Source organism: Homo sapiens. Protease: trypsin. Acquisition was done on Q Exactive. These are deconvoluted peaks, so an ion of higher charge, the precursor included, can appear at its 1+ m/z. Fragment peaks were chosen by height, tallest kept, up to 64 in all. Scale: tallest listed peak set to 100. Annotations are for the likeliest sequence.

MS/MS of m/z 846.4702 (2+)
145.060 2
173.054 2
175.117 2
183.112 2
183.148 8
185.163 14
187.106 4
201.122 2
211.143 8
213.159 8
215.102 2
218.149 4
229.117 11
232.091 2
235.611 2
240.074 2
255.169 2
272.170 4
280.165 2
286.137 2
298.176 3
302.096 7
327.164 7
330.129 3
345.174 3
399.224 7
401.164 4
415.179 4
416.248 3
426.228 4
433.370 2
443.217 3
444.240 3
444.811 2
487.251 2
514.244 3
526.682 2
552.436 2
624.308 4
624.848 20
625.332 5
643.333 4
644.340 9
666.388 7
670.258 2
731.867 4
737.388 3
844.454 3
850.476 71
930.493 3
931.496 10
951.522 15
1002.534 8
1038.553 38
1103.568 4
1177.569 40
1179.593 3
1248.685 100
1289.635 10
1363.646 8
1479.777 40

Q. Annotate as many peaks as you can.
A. 175.117 = y(1), 272.170 = y(2), 666.388 = y(6), 850.476 = y(8), 951.522 = y(9), 1038.553 = y(10), 1248.685 = y(12), 624.848 = y(12) 2+, 1479.777 = y(15), 213.159 = b(2), 444.240 = b(5), 731.867 = y(15)-NH3 2+, 426.228 = b(5)-H2O, 185.163 = a(2), 416.248 = a(5), 145.060 = internal-SG, 183.112 = internal-IS-H2O, 183.148 = internal-PI-CO, 187.106 = internal-VS, 201.122 = internal-IS, 211.143 = internal-PI, 232.091 = internal-SGS, 280.165 = internal-SPI-H2O, 286.137 = internal-STP, 298.176 = internal-SPI, 399.224 = internal-PIST

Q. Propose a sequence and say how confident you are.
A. IVSGSPISTPSPSPLPR, 99%

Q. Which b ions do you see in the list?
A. b2 and b5.

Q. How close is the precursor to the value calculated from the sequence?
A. Calculated m/z: 846.4700; error: +0.3 ppm.